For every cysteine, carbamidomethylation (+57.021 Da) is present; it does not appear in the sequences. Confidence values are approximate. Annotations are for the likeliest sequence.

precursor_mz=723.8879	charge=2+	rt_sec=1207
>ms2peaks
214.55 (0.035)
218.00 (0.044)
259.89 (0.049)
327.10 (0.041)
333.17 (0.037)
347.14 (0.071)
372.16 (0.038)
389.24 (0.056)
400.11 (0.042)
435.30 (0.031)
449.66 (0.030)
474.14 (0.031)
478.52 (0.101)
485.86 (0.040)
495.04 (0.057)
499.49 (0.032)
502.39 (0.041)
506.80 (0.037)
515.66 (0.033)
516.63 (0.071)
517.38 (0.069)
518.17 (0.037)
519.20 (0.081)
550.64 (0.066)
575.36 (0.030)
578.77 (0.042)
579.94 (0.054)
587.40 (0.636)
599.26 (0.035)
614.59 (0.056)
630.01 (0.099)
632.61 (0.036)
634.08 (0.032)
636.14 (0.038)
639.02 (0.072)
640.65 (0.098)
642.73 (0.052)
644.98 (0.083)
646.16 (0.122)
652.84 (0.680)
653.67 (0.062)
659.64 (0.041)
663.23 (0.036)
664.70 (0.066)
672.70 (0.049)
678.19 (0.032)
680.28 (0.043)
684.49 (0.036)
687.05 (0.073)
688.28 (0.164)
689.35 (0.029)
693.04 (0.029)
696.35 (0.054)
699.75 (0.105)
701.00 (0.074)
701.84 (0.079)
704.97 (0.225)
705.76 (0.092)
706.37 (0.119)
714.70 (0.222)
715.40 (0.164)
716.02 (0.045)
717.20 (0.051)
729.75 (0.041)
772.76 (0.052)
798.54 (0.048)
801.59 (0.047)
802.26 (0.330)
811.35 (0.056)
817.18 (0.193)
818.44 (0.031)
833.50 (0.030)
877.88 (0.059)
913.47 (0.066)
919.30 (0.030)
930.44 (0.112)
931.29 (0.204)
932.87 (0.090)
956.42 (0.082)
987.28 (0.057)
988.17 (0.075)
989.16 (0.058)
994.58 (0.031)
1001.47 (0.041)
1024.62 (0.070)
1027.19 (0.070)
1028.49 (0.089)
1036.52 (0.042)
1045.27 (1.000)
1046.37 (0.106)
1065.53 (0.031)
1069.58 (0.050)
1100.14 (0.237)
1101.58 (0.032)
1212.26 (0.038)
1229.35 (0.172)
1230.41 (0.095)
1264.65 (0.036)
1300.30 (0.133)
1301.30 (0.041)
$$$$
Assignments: {"218.00": "y2 +AK", "630.01": "y6", "802.26": "y8 +TA", "931.29": "y9 +E", "1045.27": "y10 +N", "587.40": "y11 2+ +K", "652.84": "y12 2+ +M", "688.28": "y13 2+ +A", "644.98": "b6", "817.18": "b8 +TA", "987.28": "b10 +LG", "1229.35": "b12 +LE", "1300.30": "b13 +A", "1212.26": "b12-NH3", "714.70": "prec-H2O 2+", "715.40": "prec-NH3 2+", "1046.37": "y10 M+1", "1230.41": "b12 M+1", "1301.30": "b13 M+1"}
Hits:
1. AAMKNETALGLEAK 0.99
Modified residues: none | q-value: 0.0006 | Protein: Adenylate kinase (adk, A0A2T5IP74) | Location: 38-51 | Organism: Trichococcus patagoniensis | Precursor neutral mass: 1445.761 Da | Order not fixed by the main ion series: T7-A8, L9-G10, L11-E12

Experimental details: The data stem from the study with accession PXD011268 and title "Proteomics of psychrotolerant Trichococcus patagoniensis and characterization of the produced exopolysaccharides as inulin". The sample analysed here came from Trichococcus patagoniensis. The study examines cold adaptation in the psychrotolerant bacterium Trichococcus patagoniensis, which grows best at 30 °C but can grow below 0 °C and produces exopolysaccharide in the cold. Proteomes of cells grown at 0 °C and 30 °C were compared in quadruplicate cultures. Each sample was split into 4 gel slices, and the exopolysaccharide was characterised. Sample conditions: strain: DSM 18806T; material: cells; treatment: growth at 30 °C; extract: French press lysate, in-gel tryptic digest; fraction: gel slice d. Proteins were subjected to digestion with trypsin. MS instrument: LTQ Orbitrap | fragmentation: CID. The fragment scans are low resolution (about ±0.5 m/z).